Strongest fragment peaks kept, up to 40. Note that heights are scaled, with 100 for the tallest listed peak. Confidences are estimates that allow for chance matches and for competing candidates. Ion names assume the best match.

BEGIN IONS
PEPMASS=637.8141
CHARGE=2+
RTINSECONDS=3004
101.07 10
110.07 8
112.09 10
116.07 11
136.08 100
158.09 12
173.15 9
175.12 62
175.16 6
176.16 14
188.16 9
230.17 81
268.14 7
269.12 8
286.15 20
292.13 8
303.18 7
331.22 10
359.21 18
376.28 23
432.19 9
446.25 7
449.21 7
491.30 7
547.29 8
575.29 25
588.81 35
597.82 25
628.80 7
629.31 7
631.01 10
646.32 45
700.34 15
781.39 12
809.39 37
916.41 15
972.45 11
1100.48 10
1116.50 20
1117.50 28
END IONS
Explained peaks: y1 +R 175.12; y2 +Q 303.18; y4 +YY 629.31; y5 +A 700.34; y7 +SE 916.41; b1 +[TMT6plex]-E 359.21; b2 +S 446.25; b3 +E 575.29; b4 +A 646.32; b5 +Y 809.39; b6 +Y 972.45; y1-NH3 158.09; y2-NH3 286.15; y3-NH3 449.21; a1 331.22; a3 547.29; a5 781.39; internal-YQ 292.13; imm(Q) 101.07; imm(R-NH3) 112.09; imm(Y) 136.08; intact tag 230.17
Peptide matches:
1. [TMT6plex]-ESEAYYQR (prob. 0.99)
Elemental formula: C53[13C]4H84N13[15N]O19
Precursor mass error: -0.4 ppm
Explained intensity: 68%
Backbone bonds with an ion: 7 of 7
Stretches of unproven order: none

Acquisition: The biological source of the sample is Canis lupus familiaris. Conditions of this sample: material: cerebrospinal fluid. Protease for the digest: trypsin. The instrument used was Q Exactive Plus.